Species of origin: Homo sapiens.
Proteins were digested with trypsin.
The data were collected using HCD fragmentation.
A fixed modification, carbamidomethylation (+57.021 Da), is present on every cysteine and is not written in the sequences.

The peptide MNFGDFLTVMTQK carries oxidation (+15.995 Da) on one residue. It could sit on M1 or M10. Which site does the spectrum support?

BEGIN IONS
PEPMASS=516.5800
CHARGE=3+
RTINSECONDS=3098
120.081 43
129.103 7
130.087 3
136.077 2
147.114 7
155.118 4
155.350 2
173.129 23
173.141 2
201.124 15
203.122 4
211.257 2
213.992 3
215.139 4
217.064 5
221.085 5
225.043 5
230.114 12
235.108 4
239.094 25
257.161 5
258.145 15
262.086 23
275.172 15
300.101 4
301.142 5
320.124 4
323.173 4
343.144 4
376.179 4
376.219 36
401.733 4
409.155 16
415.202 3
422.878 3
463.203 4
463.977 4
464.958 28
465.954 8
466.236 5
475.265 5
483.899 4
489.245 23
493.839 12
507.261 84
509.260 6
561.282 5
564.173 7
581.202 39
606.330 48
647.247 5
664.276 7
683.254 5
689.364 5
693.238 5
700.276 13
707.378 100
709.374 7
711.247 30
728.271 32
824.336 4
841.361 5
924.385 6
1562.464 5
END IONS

M1 carries the modification: M[Oxidation]NFGDFLTVMTQK. Fits M1, not M10: y4 at 507.261, y5 at 606.330 and y6 at 707.378.

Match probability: 99%
Ions assigned:
147.11  y1
275.17  y2
376.22  y3
507.26  y4
606.33  y5
707.38  y6
262.09  b2
409.16  b3
581.20  b5
728.27  b6
841.36  b7
129.10  y1-18
130.09  y1-17
257.16  y2-18
258.15  y2-17
489.25  y4-18
689.36  y6-18
401.73  y7-18(2+)
475.27  y8-18(2+)
561.28  y10-18(2+)
564.17  b5-17
664.28  b6-64
711.25  b6-17
824.34  b7-17
924.39  b8-18
700.28  a6
173.13  int TV-28
201.12  int TV
215.14  int LT
230.11  int TQ
320.12  int FGD
120.08  F immonium